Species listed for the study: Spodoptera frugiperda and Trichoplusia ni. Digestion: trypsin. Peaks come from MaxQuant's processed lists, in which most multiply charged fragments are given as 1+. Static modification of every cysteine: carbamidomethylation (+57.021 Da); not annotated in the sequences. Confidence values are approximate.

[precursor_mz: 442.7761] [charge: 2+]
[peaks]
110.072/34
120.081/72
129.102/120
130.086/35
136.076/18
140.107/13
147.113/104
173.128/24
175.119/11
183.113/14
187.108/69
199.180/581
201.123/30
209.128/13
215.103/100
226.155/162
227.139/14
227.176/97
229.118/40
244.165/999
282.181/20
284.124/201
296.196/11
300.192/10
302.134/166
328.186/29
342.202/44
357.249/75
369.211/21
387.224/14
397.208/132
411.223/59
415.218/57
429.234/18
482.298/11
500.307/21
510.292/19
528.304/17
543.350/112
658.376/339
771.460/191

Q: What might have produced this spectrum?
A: ILDVSLPK - very strong, 98%

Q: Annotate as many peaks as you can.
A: 244.17 (y2), 199.18 (a2), 658.38 (y6), 284.12 (int. DVS-H2O), 771.46 (y7), 302.13 (int. DVS), 226.16 (y2-H2O), 129.10 (y1-H2O), 543.35 (y5), 147.11 (y1), 215.10 (int. DV), 227.18 (b2), 357.25 (y3), 187.11 (int. VS), 415.22 (int. LDVS), 342.20 (b3), 229.12 (int. LD), 130.09 (y1-NH3), 201.12 (int. SL), 328.19 (int. LDV), 173.13 (int. SL-CO), 500.31 (a5), 282.18 (int. VSL-H2O), 510.29 (b5-H2O), 528.30 (b5), 227.14 (y2-NH3), 183.11 (int. SL-H2O), 300.19 (int. VSL)

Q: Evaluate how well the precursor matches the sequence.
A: Using the theoretical m/z of 442.7762, one obtains an error of -0.3 ppm.

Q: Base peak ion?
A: Ion: y2. m/z: 244.165. Corresponds to the last 2 residues (PK), charge 1+.

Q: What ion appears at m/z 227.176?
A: mz=227.176; ion=b2; description=the first 2 residues (IL), charge 1+